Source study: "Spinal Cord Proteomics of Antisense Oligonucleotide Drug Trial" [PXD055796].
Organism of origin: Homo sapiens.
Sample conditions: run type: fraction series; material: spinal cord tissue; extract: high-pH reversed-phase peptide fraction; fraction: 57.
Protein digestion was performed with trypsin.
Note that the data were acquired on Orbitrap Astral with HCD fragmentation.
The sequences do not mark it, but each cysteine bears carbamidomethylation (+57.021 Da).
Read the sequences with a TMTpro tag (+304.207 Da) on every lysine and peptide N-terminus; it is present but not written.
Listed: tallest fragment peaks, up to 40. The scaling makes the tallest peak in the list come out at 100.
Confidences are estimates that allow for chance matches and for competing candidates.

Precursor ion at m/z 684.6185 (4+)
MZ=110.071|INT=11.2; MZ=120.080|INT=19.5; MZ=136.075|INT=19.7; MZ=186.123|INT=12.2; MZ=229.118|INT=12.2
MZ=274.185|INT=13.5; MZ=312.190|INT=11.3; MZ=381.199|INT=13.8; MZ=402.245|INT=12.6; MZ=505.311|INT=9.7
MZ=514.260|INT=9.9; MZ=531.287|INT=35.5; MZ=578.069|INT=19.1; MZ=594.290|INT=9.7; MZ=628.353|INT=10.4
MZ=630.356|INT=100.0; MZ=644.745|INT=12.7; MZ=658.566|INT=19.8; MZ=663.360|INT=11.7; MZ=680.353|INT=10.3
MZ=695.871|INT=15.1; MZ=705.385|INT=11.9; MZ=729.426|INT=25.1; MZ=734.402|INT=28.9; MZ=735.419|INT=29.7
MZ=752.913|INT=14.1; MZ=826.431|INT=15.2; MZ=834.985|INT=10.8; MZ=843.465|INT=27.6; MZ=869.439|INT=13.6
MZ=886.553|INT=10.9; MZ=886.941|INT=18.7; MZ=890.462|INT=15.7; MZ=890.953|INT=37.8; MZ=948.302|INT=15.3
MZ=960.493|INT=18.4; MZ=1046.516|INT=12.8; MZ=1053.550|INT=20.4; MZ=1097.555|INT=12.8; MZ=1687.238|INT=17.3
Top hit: SINDPEHPLTLEELNVVEQVR, 0.99
Modified residues: only the fixed ones
Monoisotopic mass: 2734.4462 Da
Precursor error: -0.5 ppm
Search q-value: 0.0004
Source protein: Cytosolic iron-sulfur assembly component 2B (CIAO2B, Q9Y3D0)
Order not shown by the fragments: S1-D4, P5-E6, P8-E13, V20-R21
Annotated peaks:
y(5): 630.356
y(4): 531.287
b(4): 734.402
y(7): 843.465
y(6): 729.426
b(16) 2+: 1053.550
b(6): 960.493
b(13) 2+: 890.462
y(7)-NH3: 826.431
b(10)-H2O 2+: 695.871
y(2): 274.185
b(7): 1097.555
y(3): 402.245
internal VE: 229.118
internal PLT: 312.190
H immonium: 110.071
precursor-NH3 4+: 680.353
y(4)-NH3: 514.260